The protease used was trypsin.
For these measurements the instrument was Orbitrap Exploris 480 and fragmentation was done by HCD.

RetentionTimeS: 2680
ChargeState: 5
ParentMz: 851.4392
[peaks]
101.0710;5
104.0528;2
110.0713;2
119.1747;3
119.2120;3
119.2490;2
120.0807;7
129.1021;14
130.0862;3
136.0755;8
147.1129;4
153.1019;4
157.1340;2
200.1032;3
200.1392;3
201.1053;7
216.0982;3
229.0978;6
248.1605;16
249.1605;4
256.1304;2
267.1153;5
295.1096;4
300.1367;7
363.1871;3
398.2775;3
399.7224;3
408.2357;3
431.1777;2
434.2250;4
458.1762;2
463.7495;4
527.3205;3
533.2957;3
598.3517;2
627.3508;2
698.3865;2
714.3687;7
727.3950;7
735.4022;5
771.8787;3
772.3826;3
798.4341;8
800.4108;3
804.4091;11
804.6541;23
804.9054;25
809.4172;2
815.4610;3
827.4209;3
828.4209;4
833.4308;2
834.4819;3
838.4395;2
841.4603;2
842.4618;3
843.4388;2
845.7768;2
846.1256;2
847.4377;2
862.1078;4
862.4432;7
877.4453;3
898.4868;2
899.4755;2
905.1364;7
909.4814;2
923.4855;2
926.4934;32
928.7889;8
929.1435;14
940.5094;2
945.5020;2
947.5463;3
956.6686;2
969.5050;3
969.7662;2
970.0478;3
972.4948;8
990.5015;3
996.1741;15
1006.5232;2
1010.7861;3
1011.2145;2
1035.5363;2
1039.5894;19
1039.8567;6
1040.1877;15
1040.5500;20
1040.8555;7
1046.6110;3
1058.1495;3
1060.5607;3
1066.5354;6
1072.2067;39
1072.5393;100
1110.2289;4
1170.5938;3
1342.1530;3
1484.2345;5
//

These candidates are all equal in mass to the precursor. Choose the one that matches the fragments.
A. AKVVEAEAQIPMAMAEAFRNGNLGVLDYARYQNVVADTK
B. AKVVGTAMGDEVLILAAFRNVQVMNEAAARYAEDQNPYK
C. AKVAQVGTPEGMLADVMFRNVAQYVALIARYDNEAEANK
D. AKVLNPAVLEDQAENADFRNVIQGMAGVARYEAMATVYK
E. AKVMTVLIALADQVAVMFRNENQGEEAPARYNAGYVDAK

Candidate A.

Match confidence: near certain, 99%
Peak assignments: 1072.5393 is y29+++ 13C; 1072.2067 is y29+++; 926.4934 is b9; 1039.5894 is b10; 248.1605 is y2; 1040.1877 is y28+++ 13C; 996.1741 is y27+++; 129.1021 is y1-H2O; 136.0755 is imm Y; 798.4341 is b8; 972.4948 is y26+++; 928.7889 is y25+++; 862.4432 is y23+++ 13C; 727.3950 is b7; 120.0807 is imm F; 714.3687 is y12++; 905.1364 is y24+++; 300.1367 is internal PMA; 1039.8567 is y28+++; 101.0710 is imm Q; 828.4209 is y14++; 434.2250 is y4; 463.7495 is b9++; 862.1078 is y23+++; 147.1129 is y1; 200.1392 is b2; 533.2957 is y5; 527.3205 is b5; 772.3826 is y13++ 13C; 398.2775 is b4; 130.0862 is y1-NH3; 363.1871 is y3; 771.8787 is y13++; 399.7224 is b8++; 598.3517 is b6; 838.4395 is y22+++; 909.4814 is b9-NH3; 104.0528 is imm M; 431.1777 is internal PMAM